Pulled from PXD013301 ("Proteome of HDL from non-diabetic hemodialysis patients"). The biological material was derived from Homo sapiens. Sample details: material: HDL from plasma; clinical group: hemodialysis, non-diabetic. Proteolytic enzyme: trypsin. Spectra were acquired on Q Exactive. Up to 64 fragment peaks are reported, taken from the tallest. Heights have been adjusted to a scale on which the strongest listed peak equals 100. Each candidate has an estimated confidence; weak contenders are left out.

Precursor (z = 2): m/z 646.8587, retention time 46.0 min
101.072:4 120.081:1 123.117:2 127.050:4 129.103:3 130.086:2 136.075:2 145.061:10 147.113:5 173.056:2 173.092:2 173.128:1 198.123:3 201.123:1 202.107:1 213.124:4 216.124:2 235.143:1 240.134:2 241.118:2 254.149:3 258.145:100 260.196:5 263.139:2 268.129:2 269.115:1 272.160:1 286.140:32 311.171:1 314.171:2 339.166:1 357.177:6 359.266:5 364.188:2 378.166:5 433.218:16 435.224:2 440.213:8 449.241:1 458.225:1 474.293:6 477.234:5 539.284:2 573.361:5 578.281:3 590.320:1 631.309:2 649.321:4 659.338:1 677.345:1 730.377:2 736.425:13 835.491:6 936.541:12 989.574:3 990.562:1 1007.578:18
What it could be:
- (cam)-DLATVYVDVLK - weak, 45%
- D(cam)LATVYVDVLK - weak, 45%
- none of these - very weak, 10%
Source protein: Apolipoprotein A-I (APOA1, P02647) | Location: 37-47 | Protein's organism: Homo sapiens
Peaks accounted for, taking the likeliest candidate:
y1-H2O: 129.103
y1-NH3: 130.086
immonium Y: 136.075
a1: 145.061
y1: 147.113
b1: 173.056
internal-AT: 173.092
internal-TV-CO: 173.128
internal-TV: 201.123
internal-VY-CO: 235.143
internal-ATV-H2O: 254.149
a2: 258.145
y2: 260.196
internal-VY: 263.139
b2-H2O: 268.129
internal-ATV: 272.160
b2: 286.140
internal-VDV: 314.171
b3-H2O: 339.166
b3: 357.177
y3: 359.266
internal-TVY: 364.188
internal-YVD: 378.166
internal-ATVY: 435.224
b4-H2O: 440.213
b4: 458.225
y4: 474.293
internal-VYVD: 477.234
b5-H2O: 539.284
y5: 573.361
y6: 736.425
y7: 835.491
y8: 936.541
y9-H2O: 989.574
y9: 1007.578